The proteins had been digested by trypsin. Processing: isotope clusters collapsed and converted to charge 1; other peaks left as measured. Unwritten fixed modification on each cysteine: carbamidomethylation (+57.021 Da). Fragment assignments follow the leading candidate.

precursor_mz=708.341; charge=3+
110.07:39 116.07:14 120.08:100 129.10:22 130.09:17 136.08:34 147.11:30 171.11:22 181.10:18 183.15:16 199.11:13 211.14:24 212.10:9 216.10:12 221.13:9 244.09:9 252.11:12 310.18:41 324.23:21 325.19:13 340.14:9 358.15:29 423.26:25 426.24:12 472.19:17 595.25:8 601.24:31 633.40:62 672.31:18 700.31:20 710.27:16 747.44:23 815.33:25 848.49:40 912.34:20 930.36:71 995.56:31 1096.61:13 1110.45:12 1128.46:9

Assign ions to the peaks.
| m/z | ion |
|---|---|
| 147.11 | y1 |
| 310.18 | y2 |
| 423.26 | y3 |
| 633.40 | y5 |
| 747.44 | y6 |
| 848.49 | y7 |
| 995.56 | y8 |
| 1096.61 | y9 |
| 358.15 | b3 |
| 472.19 | b4 |
| 601.24 | b5 |
| 700.31 | b6 |
| 815.33 | b7 |
| 930.36 | b8 |
| 1128.46 | b10 |
| 129.10 | y1-H2O |
| 130.09 | y1-NH3 |
| 340.14 | b3-H2O |
| 912.34 | b8-H2O |
| 1110.45 | b10-H2O |
| 672.31 | a6 |
| 171.11 | int. PT-CO |
| 181.10 | int. PT-H2O |
| 183.15 | int. PL-CO |
| 199.11 | int. PT |
| 211.14 | int. PL |
| 212.10 | int. NP |
| 216.10 | int. TN |
| 244.09 | int. NE |
| 252.11 | int. HN |
| 324.23 | int. PLL |
| 325.19 | int. NPL |
| 426.24 | int. TNPL |
| 110.07 | imm. H |
| 120.08 | imm. F |
| 136.08 | imm. Y |

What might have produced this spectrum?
{"YGHNEVDDPTFTNPLLYK": 0.99}